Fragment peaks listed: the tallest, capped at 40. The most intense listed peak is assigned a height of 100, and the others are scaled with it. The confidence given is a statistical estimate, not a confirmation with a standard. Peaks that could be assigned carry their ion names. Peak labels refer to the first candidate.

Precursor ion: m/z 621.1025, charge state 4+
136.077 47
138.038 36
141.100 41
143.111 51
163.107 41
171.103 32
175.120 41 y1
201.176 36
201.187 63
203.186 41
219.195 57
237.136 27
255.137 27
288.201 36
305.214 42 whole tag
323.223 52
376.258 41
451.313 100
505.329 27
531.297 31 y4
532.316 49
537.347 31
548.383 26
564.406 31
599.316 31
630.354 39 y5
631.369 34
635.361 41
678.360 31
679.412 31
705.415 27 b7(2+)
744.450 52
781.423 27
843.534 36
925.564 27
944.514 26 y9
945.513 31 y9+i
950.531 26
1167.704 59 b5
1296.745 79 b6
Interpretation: (itraq8)-K(itraq8)TSLEELQGGSLVNLER 0.90
Modifications: an iTRAQ 8-plex tag on the N-terminus and an iTRAQ 8-plex tag on K1
Calculated monoisotopic mass: 2480.4060 Da
Precursor error: -10.1 ppm
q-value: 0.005
Measured neutral mass: 2480.381 Da

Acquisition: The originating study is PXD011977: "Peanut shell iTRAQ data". Species sampled: Arachis hypogaea. The proteins were cleaved with trypsin. MS instrument: TripleTOF 5600.